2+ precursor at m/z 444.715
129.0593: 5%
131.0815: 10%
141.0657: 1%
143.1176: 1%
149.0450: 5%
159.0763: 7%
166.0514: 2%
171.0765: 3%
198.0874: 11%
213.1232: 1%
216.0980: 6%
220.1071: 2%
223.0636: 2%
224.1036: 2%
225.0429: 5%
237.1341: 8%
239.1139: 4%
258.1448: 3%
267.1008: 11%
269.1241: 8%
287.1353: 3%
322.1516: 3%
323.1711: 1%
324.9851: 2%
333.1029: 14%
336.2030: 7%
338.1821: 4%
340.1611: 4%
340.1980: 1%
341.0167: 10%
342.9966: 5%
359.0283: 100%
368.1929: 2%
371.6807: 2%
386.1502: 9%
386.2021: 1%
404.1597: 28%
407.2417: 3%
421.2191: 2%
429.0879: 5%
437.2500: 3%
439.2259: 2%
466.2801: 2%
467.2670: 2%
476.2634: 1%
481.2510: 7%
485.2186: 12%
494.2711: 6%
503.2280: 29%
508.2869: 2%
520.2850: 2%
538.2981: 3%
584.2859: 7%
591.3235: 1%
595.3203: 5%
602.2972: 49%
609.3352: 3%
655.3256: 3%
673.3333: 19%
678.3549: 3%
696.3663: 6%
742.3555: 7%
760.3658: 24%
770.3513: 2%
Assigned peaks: y1 166.0514 | y2 267.1008 | y3 404.1597 | y4 503.2280 | y5 602.2972 | y6 673.3333 | y7 760.3658 | b3 216.0980 | b4 287.1353 | b5 386.2021 | y3-CH4SO 340.1611 | y3-H2O 386.1502 | y4-H2O 485.2186 | y5-CH4SO 538.2981 | y5-H2O 584.2859 | y6-CH4SO 609.3352 | y6-H2O 655.3256 | y7-CH4SO 696.3663 | y7-H2O 742.3555 | y7-H2O^2 371.6807 | b3-H2O 198.0874 | b4-H2O 269.1241 | b5-H2O 368.1929 | internal AS-CO 131.0815 | internal AS-H2O 141.0657 | internal AS 159.0763 | internal VH 237.1341 | internal HT 239.1139 | internal SAV 258.1448 | internal VVH 336.2030 | internal VHT 338.1821 | internal AVVH 407.2417 | internal VVHT 437.2500
What it could be: {"GASAVVHTM[+15.9949]": "confident"}
Modifications: oxidation on M9; Chemical formula: C36H61N11O13S; Calculated monoisotopic mass: 887.4171 Da; Protein: Probable E3 ubiquitin-protein ligase HERC1 (HERC1, Q15751); Protein positions: 273-281; Observed mass: 887.415 Da; Residues the ladder does not order: G1-A2

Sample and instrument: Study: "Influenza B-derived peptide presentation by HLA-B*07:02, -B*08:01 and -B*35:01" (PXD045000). organism=Homo sapiens. Experimental condition: strain: C1R.B*35:01; material: B-lymphoblastoid cells; genotype: transfected with HLA-B*35:01; treatment: uninfected; extract: HLA class I peptides immunopurified with W6/32 antibody; fraction: pool 9. The peptides were analyzed without enzymatic digestion. The instrument was Q Exactive.